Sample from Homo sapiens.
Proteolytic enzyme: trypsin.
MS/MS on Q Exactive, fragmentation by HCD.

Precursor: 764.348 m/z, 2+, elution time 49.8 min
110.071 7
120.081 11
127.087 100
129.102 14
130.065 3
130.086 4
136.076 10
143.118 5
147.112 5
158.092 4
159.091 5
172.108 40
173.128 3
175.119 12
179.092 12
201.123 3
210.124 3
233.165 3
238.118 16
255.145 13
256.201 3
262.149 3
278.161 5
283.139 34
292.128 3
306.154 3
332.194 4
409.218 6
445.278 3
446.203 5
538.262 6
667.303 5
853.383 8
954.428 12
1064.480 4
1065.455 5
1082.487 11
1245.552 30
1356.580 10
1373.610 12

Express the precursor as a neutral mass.
It is 1526.681 Da, since (m/z − 1.00728) × 2 gives that value.

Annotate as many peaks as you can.
a1 (127.087); b2 (283.139); y9 (1245.552); a2 (255.145); y10 (1373.610); y1 (175.119); y7 (954.428); y8 (1082.487); immonium F (120.081); y10-NH3 (1356.580); immonium Y (136.076); y6 (853.383); y4 (538.262); y3 (409.218); y5 (667.303); b3 (446.203); immonium W (159.091); y8-NH3 (1065.455); y1-NH3 (158.092); y8-H2O (1064.480); y2 (262.149); int(QY) (292.128)

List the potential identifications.
(cam)-PQYQTWEEFSR (0.85); else another sequence or form (0.15)

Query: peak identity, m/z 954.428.
m/z 954.428 is assigned as y7, that is, the last 7 residues (TWEEFSR), charge 1+.